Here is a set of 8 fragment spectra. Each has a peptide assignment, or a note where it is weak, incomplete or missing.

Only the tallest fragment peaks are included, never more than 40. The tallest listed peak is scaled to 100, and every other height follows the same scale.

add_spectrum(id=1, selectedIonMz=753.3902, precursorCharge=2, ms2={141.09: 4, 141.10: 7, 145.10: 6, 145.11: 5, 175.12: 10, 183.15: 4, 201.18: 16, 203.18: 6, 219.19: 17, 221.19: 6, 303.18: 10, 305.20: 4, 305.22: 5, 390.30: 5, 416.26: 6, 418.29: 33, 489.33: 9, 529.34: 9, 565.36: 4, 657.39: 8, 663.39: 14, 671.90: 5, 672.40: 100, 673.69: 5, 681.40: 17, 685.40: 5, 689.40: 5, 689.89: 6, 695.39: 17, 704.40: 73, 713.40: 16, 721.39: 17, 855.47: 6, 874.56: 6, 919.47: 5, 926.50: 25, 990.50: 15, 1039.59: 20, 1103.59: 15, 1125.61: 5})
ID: [iTRAQ8plex]-IASM[Oxidation]S[Phospho]SLLGAR
Confidence in the match: tentative
Competing matches: [iTRAQ8plex]-IASM[Oxidation]SS[Phospho]LLGAR (tentative); [iTRAQ8plex]-IAS[Phospho]M[Oxidation]SSLLGAR (doubtful)
Localization is not certain.
Identified fragments for the first candidate:
y1: 175.12
y3: 303.18
y4: 416.26
y5: 529.34
b1: 418.29
b2: 489.33
y7-H3PO4: 685.40
y9-H3PO4: 919.47
y10-H3PO4: 990.50
a1: 390.30
prec-H3PO4^2: 704.40
prec-CH4SO^2: 721.39
whole tag: 305.22

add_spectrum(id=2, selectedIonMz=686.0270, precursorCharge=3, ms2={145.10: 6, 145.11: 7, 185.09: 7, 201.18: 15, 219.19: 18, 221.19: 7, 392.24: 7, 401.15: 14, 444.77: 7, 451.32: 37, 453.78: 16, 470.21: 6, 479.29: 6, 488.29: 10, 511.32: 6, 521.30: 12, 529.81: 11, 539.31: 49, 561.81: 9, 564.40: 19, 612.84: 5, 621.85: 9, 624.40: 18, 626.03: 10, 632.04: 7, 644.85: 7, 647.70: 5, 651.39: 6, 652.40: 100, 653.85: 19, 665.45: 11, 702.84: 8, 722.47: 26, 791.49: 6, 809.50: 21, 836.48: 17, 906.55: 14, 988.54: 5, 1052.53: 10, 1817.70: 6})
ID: [iTRAQ8plex]-SFLPSM[Oxidation]S[Phospho]PSGTIK[iTRAQ8plex]
Confidence in the match: confident
Calculated monoisotopic mass: 2055.0573 Da
Identified fragments:
y1: 451.32
y2: 564.40
y3: 665.45
y4: 722.47
y5: 809.50
y6: 906.55
y6^2: 453.78
y10^2: 702.84
b1: 392.24
b2: 539.31
b3: 652.40
b5: 836.48
y5-H2O: 791.49
y6-H2O^2: 444.77
y7-H3PO4^2: 488.29
y8-H3PO4^2: 561.81
y10-H3PO4^2: 653.85
b2-H2O: 521.30
b7-H3PO4: 1052.53
a2: 511.32
a3: 624.40
internal-PS: 185.09

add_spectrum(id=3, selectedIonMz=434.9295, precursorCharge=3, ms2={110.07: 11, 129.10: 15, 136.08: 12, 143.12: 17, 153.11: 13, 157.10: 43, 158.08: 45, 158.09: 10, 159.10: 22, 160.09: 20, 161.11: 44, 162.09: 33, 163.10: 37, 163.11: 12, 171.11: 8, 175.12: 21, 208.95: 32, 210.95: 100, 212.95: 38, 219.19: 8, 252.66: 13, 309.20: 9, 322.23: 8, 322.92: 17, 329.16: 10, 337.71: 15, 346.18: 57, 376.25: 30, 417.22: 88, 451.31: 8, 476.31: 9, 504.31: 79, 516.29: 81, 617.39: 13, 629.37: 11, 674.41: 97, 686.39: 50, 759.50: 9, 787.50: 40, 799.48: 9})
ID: [iTRAQ8plex]-AQIGIVAGGGR
Confidence in the match: confident
Calculated monoisotopic mass: 1301.7722 Da
Identified fragments:
y1: 175.12
y4: 346.18
y5: 417.22
y6: 516.29
y7: 629.37
y8: 686.39
y9: 799.48
b1: 376.25
b2: 504.31
b3: 617.39
b4: 674.41
b5: 787.50
y1-NH3: 158.09
y4-NH3: 329.16
a2: 476.31
a5: 759.50
internal-IG-CO: 143.12
internal-IG: 171.11

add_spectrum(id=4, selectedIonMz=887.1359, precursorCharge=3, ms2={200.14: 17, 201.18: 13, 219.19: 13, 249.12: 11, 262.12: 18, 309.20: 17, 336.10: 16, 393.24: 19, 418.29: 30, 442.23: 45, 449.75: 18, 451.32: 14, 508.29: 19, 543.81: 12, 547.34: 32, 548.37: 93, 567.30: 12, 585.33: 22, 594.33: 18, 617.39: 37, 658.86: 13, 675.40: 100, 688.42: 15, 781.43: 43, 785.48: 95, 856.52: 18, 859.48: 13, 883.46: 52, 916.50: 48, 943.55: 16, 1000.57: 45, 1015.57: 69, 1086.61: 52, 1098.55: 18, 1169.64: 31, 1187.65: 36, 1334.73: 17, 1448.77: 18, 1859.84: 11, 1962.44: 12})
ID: none found

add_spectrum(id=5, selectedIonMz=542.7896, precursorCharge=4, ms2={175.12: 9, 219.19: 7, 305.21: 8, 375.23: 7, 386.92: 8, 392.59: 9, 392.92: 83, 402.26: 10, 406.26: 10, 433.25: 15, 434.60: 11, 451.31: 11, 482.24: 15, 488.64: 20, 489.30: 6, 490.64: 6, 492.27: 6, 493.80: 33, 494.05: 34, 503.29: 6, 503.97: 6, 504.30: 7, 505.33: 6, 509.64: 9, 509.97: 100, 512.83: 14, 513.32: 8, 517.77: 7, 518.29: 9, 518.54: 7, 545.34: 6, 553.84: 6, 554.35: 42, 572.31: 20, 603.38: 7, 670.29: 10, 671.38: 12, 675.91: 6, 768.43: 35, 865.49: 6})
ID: [iTRAQ8plex]-TVSK[iTRAQ8plex]T[Phospho]PPVS[Phospho]GALSR
Confidence in the match: fairly confident
Calculated monoisotopic mass: 2167.1265 Da
Identified fragments:
y1: 175.12
y3: 375.23
y5: 503.29
y6: 670.29
y9^2: 482.24
b1: 406.26
b2: 505.33
b4^2: 512.83
y6-H3PO4: 572.31
y7-H3PO4: 671.38
y8-H3PO4: 768.43
y9-H3PO4: 865.49
y9-H3PO4^2: 433.25
b4-NH3^2: 504.30
b5-H3PO4^2: 554.35
prec-H3PO4^4: 518.29
whole tag: 305.21
b4^2+i: 513.32
prec-H3PO4^4+i: 518.54

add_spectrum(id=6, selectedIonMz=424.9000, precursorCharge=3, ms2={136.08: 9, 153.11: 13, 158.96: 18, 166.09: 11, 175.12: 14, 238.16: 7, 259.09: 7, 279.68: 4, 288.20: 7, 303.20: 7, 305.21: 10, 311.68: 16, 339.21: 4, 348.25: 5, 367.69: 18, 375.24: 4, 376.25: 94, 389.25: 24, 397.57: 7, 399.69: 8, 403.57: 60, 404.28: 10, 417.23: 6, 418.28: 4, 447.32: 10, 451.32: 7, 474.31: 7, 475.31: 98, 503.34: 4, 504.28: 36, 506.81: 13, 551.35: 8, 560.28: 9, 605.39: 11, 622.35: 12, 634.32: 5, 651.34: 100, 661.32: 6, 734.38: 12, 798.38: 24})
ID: [iTRAQ8plex]-AVM[Oxidation]FDTLR
Confidence in the match: confident
Calculated monoisotopic mass: 1271.6851 Da
Identified fragments:
y1: 175.12
y2: 288.20
y3: 389.25
y4: 504.28
y5: 651.34
y6: 798.38
y6^2: 399.69
b1: 376.25
b2: 475.31
b3: 622.35
y5-NH3: 634.32
y6-CH4SO: 734.38
y6-CH4SO^2: 367.69
a1: 348.25
a2: 447.32
prec-CH4SO^3: 403.57
whole tag: 305.21

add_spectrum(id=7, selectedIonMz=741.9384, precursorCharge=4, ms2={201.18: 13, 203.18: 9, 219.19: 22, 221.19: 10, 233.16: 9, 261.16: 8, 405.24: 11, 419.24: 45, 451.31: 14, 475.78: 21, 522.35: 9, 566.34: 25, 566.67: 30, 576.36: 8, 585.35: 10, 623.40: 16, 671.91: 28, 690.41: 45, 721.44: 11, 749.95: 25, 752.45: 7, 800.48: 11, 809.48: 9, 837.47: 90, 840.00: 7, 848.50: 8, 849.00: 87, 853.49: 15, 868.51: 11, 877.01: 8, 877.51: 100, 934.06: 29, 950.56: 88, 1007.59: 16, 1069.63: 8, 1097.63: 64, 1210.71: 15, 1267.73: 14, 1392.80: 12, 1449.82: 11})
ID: [iTRAQ8plex]-TLGNFLFLGPTGVGK[iTRAQ8plex]TETAK[iTRAQ8plex] at M+1
Confidence in the match: confident
Calculated monoisotopic mass: 2962.7260 Da
Identified fragments:
y1: 451.31
y2: 522.35
y3: 623.40
y4: 752.45
y5: 853.49
y7^2: 671.91
y8^2: 721.44
y9^2: 749.95
y10^2: 800.48
y11^2: 849.00
y11^3: 566.34
y12^2: 877.51
y12^3: 585.35
y13^2: 934.06
y14^2: 1007.59
b3: 576.36
b4: 690.41
b5: 837.47
b6: 950.56
b7: 1097.63
b8: 1210.71
b9: 1267.73
y11-H2O^2: 840.00
y12-H2O^2: 868.51
a5: 809.48
a7: 1069.63
internal-FL-CO: 233.16
internal-FL: 261.16
y11^3+i: 566.67

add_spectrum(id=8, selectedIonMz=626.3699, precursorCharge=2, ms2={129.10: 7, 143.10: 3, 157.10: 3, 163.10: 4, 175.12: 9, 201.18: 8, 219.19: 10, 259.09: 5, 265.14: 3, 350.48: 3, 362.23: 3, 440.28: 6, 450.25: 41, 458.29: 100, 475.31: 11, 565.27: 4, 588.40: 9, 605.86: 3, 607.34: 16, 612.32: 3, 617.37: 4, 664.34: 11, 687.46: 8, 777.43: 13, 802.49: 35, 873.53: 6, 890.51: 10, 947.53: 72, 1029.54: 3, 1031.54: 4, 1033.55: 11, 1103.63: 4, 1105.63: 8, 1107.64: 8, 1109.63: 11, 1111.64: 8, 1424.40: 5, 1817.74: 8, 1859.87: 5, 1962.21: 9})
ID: [iTRAQ8plex]-GLLVDAFGR
Confidence in the match: confident
Calculated monoisotopic mass: 1250.7290 Da
Identified fragments:
y1: 175.12
y4: 450.25
y5: 565.27
y6: 664.34
y7: 777.43
y8: 890.51
b1: 362.23
b2: 475.31
b3: 588.40
b4: 687.46
b5: 802.49
b6: 873.53
prec-H2O^2: 617.37

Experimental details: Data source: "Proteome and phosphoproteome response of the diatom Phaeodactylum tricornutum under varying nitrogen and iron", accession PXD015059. The sample under study is from Phaeodactylum tricornutum. Recorded on LTQ Orbitrap Velos.